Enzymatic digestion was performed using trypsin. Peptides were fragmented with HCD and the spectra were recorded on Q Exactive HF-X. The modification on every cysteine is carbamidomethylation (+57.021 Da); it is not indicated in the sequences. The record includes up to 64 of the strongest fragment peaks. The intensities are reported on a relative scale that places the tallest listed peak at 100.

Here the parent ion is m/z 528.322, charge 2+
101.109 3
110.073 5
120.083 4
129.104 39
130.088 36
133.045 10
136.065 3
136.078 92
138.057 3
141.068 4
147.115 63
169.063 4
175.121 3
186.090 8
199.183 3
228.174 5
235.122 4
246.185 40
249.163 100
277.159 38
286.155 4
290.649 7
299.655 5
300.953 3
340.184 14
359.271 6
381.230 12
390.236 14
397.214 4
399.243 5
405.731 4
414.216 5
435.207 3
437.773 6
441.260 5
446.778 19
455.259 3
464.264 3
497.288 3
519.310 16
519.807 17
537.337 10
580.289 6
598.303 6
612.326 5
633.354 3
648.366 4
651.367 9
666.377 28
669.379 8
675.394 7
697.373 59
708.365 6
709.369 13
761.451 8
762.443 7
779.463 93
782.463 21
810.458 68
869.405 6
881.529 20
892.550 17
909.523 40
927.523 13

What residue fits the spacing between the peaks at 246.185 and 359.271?
Difference 113.086, in line with leucine or isoleucine (L/I) (residue mass 113.084).

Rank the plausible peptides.
REQPSVIVK, 99%

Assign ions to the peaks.
y(1) = 147.115; y(2) = 246.185; y(3) = 359.271; b(2) = 286.155; b(3) = 414.216; b(5) = 598.303; b(5)(2+) = 299.655; b(6) = 697.373; b(7) = 810.458; b(7)(2+) = 405.731; b(8) = 909.523; y(1)-18 = 129.104; y(1)-17 = 130.088; y(2)-18 = 228.174; y(8)-18 = 881.529; y(8)-18(2+) = 441.260; b(5)-18 = 580.289; b(5)-18(2+) = 290.649; b(6)-18(2+) = 340.184; a(6) = 669.379; a(7) = 782.463; parent-17(2+) = 519.807; imm(K) = 101.109

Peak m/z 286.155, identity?
That's b(2) at m/z 286.155, in other words the first 2 residues (RE), charge 1+.

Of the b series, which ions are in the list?
b2, b3, b5, b6, b7 and b8.

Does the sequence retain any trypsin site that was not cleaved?
1 found, after R1.

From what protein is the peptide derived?
Ribosomal RNA small subunit methyltransferase A (rsmA, A0AAW9JXE1, Carnobacterium maltaromaticum), residues 213 to 221.